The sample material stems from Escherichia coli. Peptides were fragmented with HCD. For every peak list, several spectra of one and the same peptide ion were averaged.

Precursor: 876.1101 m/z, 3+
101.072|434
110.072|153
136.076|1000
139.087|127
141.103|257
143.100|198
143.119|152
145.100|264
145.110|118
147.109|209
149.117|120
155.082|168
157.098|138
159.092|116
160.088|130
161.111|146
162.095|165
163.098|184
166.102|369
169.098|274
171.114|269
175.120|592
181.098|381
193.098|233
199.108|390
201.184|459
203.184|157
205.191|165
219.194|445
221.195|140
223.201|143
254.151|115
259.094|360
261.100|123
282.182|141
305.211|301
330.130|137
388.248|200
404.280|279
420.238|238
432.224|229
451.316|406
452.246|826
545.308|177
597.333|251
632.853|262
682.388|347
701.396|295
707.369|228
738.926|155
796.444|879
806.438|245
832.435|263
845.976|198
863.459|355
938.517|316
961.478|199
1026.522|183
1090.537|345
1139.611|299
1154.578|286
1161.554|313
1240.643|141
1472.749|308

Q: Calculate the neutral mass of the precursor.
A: 2625.308 Da, from (m/z − 1.00728) × 3.

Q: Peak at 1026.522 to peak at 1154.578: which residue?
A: The residue mass of glutamine (Q) is 128.059, which matches the gap of 128.056.

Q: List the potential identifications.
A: [iTRAQ8plex]-M[Oxidation]PSAVGYQPTLAEEMGVLQER
Assignment confidence: high, 99%
Other possibilities: none in contention

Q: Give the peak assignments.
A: {"101.072": "immonium Q", "136.076": "immonium Y", "175.120": "y1", "305.211": "tag ion", "330.130": "int(AEE)", "432.224": "y3", "452.246": "b1", "545.308": "y4", "701.396": "y6", "707.369": "b4", "806.438": "b5", "832.435": "y7", "863.459": "b6", "961.478": "y8", "1026.522": "b7", "1090.537": "y9", "1154.578": "b8", "1161.554": "y10", "1472.749": "y13"}